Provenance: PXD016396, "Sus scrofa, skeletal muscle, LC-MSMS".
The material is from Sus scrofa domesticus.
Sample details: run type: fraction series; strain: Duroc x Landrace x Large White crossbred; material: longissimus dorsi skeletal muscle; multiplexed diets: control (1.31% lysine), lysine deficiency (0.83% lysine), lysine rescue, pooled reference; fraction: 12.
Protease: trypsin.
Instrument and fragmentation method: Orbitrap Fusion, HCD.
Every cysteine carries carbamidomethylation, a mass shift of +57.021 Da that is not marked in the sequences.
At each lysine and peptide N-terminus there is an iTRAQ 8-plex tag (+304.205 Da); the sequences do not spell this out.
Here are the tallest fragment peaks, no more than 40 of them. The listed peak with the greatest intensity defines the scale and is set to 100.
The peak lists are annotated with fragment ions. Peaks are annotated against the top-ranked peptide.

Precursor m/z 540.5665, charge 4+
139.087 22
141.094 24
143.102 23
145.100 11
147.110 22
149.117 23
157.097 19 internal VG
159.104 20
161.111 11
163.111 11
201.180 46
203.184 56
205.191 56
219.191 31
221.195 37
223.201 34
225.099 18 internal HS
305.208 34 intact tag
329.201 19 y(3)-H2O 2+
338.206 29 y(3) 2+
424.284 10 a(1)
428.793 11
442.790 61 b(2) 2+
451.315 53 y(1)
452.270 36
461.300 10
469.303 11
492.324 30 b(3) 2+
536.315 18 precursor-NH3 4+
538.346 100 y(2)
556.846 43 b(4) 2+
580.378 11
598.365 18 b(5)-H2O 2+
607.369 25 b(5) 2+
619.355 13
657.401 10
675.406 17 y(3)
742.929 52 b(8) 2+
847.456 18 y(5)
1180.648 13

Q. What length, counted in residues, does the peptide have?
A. It contains 11 residues.

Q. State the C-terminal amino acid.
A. K (lysine).

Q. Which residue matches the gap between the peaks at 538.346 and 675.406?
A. A gap of 137.060 fits histidine (H), residue mass 137.059.

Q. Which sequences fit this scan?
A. {"FKVETVGDHSK": "99%"}

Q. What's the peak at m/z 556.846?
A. Identity of m/z 556.846: b(4) 2+ - the first 4 residues (FKVE), charge 2+.

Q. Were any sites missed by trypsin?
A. The count is 1, after K2.

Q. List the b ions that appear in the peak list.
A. b2, b3, b4, b5 and b8.